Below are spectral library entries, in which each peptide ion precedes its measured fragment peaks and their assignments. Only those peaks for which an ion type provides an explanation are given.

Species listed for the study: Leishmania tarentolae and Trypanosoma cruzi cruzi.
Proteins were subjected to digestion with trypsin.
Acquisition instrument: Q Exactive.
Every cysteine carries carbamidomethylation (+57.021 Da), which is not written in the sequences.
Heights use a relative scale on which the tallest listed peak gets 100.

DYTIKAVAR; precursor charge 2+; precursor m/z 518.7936
72.082	6	Imm-V
74.060	9	Imm-T
84.081	14	Imm-K-17
86.097	38	Imm-L/I
112.087	10	Imm-R-17
136.075	17	Imm-Y
158.092	8	y1-17
175.119	37	y1
187.144	19	internal TI-28
215.139	6	internal TI
251.102	88	a2
272.681	8	y5^2
279.097	41	b2
345.222	8	y3
362.133	35	b3-18
379.746	27	y7^2
380.145	31	b3
416.260	62	y4
461.278	14	y8^2
544.354	100	y5
657.437	50	y6
758.484	56	y7
Match probability: 99%

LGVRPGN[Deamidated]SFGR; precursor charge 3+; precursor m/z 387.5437
86.097	100	Imm-L/I
112.087	4	Imm-R-17
120.081	4	Imm-F
129.102	8	internal GV-28
143.118	3	a2
157.097	4	internal GV
157.108	1	y1-18
158.092	4	y1-17
171.112	3	b2
175.119	6	y1
215.113	2	y2-17
232.141	2	y2
313.199	7	internal GVR
362.181	1	y3-17
379.207	2	y3
426.280	1	b4
466.241	17	y4
495.758	1	y9^2
524.269	9	y10^2
581.266	2	y5
638.287	1	y6
735.342	9	y7
873.419	1	y8-18
891.437	1	y8
Match probability: 99%